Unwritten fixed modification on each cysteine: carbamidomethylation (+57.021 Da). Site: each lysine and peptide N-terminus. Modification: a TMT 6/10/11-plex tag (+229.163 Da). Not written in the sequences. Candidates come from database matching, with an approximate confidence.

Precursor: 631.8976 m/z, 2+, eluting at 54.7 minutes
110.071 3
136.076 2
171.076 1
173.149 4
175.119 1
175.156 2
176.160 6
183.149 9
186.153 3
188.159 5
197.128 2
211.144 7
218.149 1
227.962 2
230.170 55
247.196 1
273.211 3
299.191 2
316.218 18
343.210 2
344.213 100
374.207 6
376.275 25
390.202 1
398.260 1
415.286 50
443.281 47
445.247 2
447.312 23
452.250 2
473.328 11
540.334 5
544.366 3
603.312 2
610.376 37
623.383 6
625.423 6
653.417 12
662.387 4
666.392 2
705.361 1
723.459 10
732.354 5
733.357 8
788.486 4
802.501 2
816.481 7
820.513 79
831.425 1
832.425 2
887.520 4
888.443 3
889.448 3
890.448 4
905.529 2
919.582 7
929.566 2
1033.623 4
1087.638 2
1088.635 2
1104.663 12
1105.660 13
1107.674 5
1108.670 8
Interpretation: NVPIYAK (confidence 99%)
Molecular formula: C54[13C]8H101N11[15N]2O14 | Calculated mass: 1261.7800 Da | Precursor error: +0.5 ppm | Intensity explained: 79% | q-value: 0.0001
Ion assignments:
mz,ion
136.076,Y immonium
183.149,int(PI-28)
197.128,int(VP)
211.144,int(PI)
230.170,intact tag
316.218,a1
344.213,b1
374.207,int(PIY)
376.275,y1
415.286,a2
443.281,b2
445.247,int(PIYA)
447.312,y2
540.334,b3
610.376,y3
623.383,precursor-17^2+
625.423,a4
653.417,b4
723.459,y4
788.486,a5
816.481,b5
820.513,y5
887.520,b6
919.582,y6

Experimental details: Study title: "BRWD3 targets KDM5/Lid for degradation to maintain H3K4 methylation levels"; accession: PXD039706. Sample: Drosophila melanogaster. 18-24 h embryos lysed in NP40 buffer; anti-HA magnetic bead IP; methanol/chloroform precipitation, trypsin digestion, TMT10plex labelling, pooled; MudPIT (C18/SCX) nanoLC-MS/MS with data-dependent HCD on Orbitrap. Experimental condition: material: embryos; time: 18-24 h after egg laying; extract: anti-HA immunoprecipitation; mixed conditions: BRWD3-HA IP and Oregon-R control IP, 3 replicates each. Enzymatic digestion was performed using trypsin. Run on Orbitrap Fusion, fragmented with HCD.